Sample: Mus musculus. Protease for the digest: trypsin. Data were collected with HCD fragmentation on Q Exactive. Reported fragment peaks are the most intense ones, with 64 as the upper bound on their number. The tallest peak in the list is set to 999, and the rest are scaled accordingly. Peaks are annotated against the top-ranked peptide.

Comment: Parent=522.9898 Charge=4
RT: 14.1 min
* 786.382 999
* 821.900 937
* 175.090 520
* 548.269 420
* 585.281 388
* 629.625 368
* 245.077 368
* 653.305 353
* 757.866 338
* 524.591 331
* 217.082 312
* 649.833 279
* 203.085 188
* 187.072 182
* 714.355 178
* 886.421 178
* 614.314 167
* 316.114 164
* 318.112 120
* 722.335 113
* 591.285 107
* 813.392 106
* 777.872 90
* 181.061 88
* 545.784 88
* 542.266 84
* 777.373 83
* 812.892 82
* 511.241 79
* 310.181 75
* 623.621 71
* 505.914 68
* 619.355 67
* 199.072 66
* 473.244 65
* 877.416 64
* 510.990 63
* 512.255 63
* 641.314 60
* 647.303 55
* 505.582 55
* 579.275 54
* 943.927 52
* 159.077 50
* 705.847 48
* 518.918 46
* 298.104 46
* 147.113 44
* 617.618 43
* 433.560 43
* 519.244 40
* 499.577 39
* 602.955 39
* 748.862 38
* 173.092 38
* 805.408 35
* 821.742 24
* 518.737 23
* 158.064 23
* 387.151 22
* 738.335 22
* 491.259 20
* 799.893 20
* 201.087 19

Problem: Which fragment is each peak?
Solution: y1 +K (147.11); y5 (619.36); y5 2+ (310.18); y9 2+ (545.78); y10 2+ +H (614.31); y11 2+ +A (649.83); y11 3+ (433.56); y12 2+ +E (714.36); y13 2+ +S (757.87); y13 3+ (505.58); y14 2+ +G (786.38); y14 3+ (524.59); y15 2+ +A (821.90); y15 3+ (548.27); y16 2+ +E (886.42); y16 3+ (591.29); y17 2+ +D (943.93); y17 3+ (629.63); y18 3+ +A (653.31); b2 +MA (203.09); b3 +D (318.11); y3-NH3 2+ (173.09); y11-NH3 2+ (641.31); y12-NH3 2+ (705.85); y13-H2O 2+ (748.86); y14-H2O 2+ (777.37); y14-NH3 2+ (777.87); y15-H2O 2+ (812.89); y15-NH3 2+ (813.39); y16-H2O 2+ (877.42); a2 (175.09); precursor-NH3 4+ (518.74); int. AD-CO (159.08); int. AD (187.07); int. SE-H2O (199.07); int. EA (201.09); int. SE (217.08); int. DE (245.08); int. ADE-H2O (298.10); int. ADE (316.11); int. ADEA (387.15); int. TRNT (473.24); y13 3+ iso1 (505.91)

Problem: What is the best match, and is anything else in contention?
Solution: MADEAGSEAHREGETRNTK (prob. 99%)

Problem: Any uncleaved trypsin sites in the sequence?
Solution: 2; cleavage was missed after R11 and R16.

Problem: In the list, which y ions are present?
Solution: y1, y5, y9, y10, y11, y12, y13, y14, y15, y16, y17 and y18.

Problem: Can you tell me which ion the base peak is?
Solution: m/z 786.382 is identified as y14 2+, representing the last 14 residues (GSEAHREGETRNTK), charge 2+.

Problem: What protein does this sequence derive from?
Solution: Fibrinogen alpha chain (Fga, E9PV24), residues 525 to 543.